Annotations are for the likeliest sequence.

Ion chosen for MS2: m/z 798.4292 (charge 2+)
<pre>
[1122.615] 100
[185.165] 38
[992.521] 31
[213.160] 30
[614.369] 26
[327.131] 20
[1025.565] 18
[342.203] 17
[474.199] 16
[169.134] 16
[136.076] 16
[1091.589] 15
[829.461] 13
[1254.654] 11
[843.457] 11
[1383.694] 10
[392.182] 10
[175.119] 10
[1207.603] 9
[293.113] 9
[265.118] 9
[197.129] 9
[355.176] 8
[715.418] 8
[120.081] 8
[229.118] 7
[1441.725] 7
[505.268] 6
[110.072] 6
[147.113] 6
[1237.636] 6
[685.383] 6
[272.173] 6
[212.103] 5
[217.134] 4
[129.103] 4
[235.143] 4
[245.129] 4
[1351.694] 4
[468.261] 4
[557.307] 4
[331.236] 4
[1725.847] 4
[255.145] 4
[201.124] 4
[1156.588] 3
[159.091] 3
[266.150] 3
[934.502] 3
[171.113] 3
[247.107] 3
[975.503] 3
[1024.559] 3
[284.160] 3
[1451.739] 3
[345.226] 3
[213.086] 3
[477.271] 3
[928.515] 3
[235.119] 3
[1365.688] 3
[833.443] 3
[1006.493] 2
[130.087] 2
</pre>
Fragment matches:
mz,ion
185.165,a2
992.521,y8
213.160,b2
614.369,y5
342.203,b3
136.076,imm(Y)
1091.589,y9
829.461,y7
1254.654,y10
1383.694,y11
392.182,internal VEY
355.176,internal PWA
715.418,y6
505.268,b4
147.113,y1
1237.636,y10-NH3
129.103,y1-H2O
468.261,internal PWAL
331.236,y3
159.091,imm(W)
975.503,y8-NH3
477.271,a4
1365.688,y11-H2O
130.087,y1-NH3
Peptide: LVEYVYNTPWALK 99%
Modifications: none | Elemental formula: C78H114N16O20 | Calculated mass: 1594.8395 Da | Cleavages seen: 9 of 12 | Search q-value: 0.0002 | Precursor neutral mass: 1594.844 Da | Residues whose order the peaks leave open: L1-V2, P9-W10, A11-L12

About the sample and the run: The sample comes from Streptomyces rimosus subsp. rimosus. The sample: material: cells. Digest: trypsin. Measured on Q Exactive HF. The peak lists were processed by MaxQuant, which moves fragments of known charge to their 1+ m/z.